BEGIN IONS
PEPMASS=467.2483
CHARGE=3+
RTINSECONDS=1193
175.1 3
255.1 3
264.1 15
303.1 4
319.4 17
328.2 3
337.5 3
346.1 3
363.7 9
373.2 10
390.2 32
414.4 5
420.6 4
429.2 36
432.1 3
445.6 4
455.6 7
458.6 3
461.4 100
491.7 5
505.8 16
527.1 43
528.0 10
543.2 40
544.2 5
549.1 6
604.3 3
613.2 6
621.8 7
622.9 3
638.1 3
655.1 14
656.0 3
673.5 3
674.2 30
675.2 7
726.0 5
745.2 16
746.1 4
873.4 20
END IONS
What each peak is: 175.1 = y1, 303.1 = y2, 390.2 = y3, 527.1 = y4, 264.1 = y4++, 655.1 = y5, 328.2 = y5++, 363.7 = y6++, 429.2 = y7++, 543.2 = b3, 674.2 = b4, 745.2 = b5, 373.2 = b5++, 873.4 = b6, 505.8 = b7++, 549.1 = b8++, 613.2 = b9++, 319.4 = y5-H2O++ or y5-NH3++, 461.4 = precursor-H2O+++, 528.0 = y4 isotope, 544.2 = b3 isotope, 656.0 = y5 isotope, 675.2 = b4 isotope, 746.1 = b5 isotope
Call: [+229.1629]-ALEMAQHSQR
Match confidence: confident
Other possibilities: none in contention
Monoisotopic mass: 1398.7241 Da
Error: -0.7 ppm
Share of listed intensity explained: 87%
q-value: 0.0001
From protein: Serine/threonine-protein kinase BRSK1 (Brsk1, Q5RJI5)
Protein positions: 420-429
Species: Mus musculus

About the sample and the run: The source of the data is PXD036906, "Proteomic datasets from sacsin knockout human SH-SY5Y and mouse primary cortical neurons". This sample is of Mus musculus origin. Proteins were subjected to digestion with trypsin. The experiment used CID for fragmentation. Fragment m/z values are accurate only to about 0.5.